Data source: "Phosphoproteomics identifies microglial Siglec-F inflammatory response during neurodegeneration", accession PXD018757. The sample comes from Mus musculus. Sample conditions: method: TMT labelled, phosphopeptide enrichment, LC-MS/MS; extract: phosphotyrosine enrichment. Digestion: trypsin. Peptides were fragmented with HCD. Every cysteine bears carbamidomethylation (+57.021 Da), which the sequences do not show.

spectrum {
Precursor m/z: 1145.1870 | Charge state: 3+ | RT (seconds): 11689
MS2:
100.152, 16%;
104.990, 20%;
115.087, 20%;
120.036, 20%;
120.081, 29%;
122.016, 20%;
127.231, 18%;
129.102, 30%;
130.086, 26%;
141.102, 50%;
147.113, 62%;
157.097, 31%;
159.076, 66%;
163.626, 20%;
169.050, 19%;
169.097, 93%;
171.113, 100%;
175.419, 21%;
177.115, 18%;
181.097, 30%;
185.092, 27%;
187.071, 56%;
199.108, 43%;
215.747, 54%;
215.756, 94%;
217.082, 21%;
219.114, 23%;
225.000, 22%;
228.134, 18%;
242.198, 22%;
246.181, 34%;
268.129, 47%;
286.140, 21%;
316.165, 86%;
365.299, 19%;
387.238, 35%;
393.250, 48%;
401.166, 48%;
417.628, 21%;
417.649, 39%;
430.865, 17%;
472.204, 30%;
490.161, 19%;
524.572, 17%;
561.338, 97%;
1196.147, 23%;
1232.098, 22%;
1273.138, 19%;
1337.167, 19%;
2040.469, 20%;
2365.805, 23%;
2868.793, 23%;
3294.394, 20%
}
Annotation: y1 +K at 147.113 | y2 +V at 246.181 | y3 +F at 393.250 | y5 +PA at 561.338 | b2 +DA at 187.071 | b5 +SPT at 472.204 | y1-H2O at 129.102 | y1-NH3 at 130.086 | a2 at 159.076 | SPT-H2O internal at 268.129 | SPT internal at 286.140 | PAF internal at 316.165 | PSTD internal at 401.166 | immonium F at 120.081
Peptide: DASPTPSTDAEY[Phospho]PAN[Deamidated]GSGADRIYDLNIPAFVK
Conf.: about even
Also possible: DASPTPSTDAEY[Phospho]PANGSGADRIYDLN[Deamidated]IPAFVK, less likely
Observed mass: 3432.539 Da